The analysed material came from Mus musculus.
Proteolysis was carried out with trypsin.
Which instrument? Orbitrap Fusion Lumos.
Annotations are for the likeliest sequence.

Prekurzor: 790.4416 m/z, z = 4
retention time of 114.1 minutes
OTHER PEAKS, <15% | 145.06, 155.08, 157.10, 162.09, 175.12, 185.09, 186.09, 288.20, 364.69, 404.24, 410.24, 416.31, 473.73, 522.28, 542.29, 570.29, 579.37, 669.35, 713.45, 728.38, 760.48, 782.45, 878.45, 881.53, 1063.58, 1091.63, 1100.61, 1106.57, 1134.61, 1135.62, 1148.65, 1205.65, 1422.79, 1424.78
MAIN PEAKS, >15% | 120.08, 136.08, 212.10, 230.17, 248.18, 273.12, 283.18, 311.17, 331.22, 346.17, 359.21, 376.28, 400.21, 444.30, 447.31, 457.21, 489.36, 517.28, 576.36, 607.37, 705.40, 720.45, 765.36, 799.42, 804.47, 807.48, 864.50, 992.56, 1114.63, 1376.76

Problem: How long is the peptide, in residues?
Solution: Its length is 27 residues.

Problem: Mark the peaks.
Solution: 376.28 is y1 +K(tmt); 447.31 is y2 +A; 576.36 is y3 +E; 705.40 is y4 +E; 804.47 is y5 +V; 1114.63 is y9; 331.22 is b1 +(tmt)-T; 444.30 is b2 +I; 607.37 is b3 +Y; 720.45 is b4 +I; 807.48 is b5 +S; 864.50 is b6 +G; 992.56 is b7 +Q; 1091.63 is b8 +V; 1148.65 is b9 +G; 1376.76 is b11 +LD; 416.31 is a2; 579.37 is a3; 145.06 is SG internal; 155.08 is PG internal; 157.10 is VG internal; 185.09 is PS internal; 186.09 is GQ internal; 212.10 is PGG internal; 273.12 is SGQ internal; 311.17 is VPGG internal; 410.24 is PGGVV internal; 457.21 is PSSGQ internal; 570.29 is PSSGQL internal; 136.08 is imm Y; 230.17 is cleaved tag

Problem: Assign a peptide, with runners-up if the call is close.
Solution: (tmt)-TIYISGQVGLDPSSGQLVPGGVVEEAK(tmt) [0.99]

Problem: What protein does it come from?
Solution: 2-iminobutanoate/2-iminopropanoate deaminase (Rida, P52760), residues 30 to 56.